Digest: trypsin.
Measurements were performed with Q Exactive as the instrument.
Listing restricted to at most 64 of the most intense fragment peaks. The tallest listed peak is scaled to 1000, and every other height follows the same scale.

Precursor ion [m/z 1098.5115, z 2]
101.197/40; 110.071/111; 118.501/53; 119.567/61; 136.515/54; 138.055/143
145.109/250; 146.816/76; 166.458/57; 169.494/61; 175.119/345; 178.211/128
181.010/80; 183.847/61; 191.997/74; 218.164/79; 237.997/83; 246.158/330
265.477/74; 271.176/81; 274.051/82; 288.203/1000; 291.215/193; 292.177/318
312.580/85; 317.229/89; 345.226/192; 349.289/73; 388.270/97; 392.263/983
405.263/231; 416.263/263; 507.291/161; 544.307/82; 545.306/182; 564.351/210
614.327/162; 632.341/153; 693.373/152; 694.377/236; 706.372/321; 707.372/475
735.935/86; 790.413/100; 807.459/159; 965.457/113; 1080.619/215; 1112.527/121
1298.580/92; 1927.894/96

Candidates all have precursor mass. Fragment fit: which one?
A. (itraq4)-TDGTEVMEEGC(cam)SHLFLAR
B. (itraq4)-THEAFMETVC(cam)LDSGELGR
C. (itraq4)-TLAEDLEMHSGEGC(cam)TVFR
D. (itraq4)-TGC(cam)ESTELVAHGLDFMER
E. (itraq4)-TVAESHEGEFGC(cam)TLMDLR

E
Matched ions (b and y): 2 for A, 3 for B, 2 for C, 2 for D and 10 for E.

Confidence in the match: almost certain, 99%
Peaks accounted for:
110.071 → immonium H
145.109 → whole tag
175.119 → y1
218.164 → a1
246.158 → b1
271.176 → y2-17
288.203 → y2
317.229 → a2
345.226 → b2
388.270 → a3
416.263 → b3
545.306 → b4
614.327 → b5-18
632.341 → b5
965.457 → y8
1112.527 → y9
1298.580 → y11